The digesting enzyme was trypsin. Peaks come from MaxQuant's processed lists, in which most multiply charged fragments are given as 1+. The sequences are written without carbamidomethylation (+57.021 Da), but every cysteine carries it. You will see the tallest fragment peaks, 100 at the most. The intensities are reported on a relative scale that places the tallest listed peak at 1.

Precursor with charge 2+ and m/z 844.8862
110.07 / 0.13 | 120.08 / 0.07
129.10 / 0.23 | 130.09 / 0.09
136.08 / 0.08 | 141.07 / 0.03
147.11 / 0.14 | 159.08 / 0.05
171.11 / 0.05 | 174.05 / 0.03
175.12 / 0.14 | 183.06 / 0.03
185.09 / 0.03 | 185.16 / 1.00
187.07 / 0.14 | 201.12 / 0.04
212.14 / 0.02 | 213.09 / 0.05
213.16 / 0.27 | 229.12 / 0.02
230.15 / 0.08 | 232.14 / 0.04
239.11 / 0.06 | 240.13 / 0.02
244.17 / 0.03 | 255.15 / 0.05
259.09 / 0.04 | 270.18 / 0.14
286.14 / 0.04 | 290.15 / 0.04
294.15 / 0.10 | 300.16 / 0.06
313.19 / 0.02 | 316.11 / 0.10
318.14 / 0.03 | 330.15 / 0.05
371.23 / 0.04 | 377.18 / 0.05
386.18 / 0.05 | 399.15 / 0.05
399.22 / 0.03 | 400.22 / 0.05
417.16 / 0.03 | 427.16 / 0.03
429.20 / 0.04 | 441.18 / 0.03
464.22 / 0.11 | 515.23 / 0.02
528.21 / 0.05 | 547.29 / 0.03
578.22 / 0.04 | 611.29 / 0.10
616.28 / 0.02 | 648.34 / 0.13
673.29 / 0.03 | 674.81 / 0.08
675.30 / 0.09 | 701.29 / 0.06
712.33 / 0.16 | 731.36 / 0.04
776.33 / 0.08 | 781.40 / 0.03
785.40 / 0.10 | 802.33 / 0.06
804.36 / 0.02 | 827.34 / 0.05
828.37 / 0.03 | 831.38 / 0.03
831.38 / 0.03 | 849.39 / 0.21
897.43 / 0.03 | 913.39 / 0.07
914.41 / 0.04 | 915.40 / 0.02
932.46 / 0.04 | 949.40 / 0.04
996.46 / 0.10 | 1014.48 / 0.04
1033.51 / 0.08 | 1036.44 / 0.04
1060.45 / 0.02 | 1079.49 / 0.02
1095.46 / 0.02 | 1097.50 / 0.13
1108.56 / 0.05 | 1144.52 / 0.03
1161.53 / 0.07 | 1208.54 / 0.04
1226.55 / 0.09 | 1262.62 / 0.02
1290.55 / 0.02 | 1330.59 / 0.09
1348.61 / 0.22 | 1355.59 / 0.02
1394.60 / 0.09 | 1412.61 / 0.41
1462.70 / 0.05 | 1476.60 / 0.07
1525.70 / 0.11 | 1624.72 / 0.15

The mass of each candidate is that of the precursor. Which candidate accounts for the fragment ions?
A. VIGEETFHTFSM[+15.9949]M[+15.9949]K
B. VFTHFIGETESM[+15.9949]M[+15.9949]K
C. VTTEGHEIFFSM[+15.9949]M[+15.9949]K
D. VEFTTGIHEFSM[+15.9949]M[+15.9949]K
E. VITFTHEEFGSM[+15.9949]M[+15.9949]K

A, that is, VIGEETFHTFSM[+15.9949]M[+15.9949]K.

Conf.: very high
Ion assignments:
185.16  a(2)
1412.61  y(12)-CH4SO
213.16  b(2)
129.10  y(1)-H2O
849.39  y(7)-CH4SO
712.33  y(6)-CH4SO
147.11  y(1)
270.18  b(3)
110.07  immonium H
1097.50  y(9)-CH4SO
1525.70  y(13)-CH4SO
464.22  y(4)-CH4SO
611.29  y(5)-CH4SO
294.15  y(2)
996.46  b(9)-H2O
316.11  int GEE
1226.55  y(10)-CH4SO
130.09  y(1)-NH3
776.33  y(6)
230.15  y(2)-CH4SO
1476.60  y(12)
120.08  immonium F
913.39  y(7)
701.29  y(11)-H2O++
300.16  int IGE
377.18  y(3)-CH4SO
386.18  int TFH
528.21  y(4)
429.20  int IGEE
371.23  a(4)
1014.48  b(9)
417.16  int GEET
399.22  b(4)
441.18  y(3)
1290.55  y(10)
1060.45  y(8)
1355.59  y(11)-CH4SO
515.23  int ETFH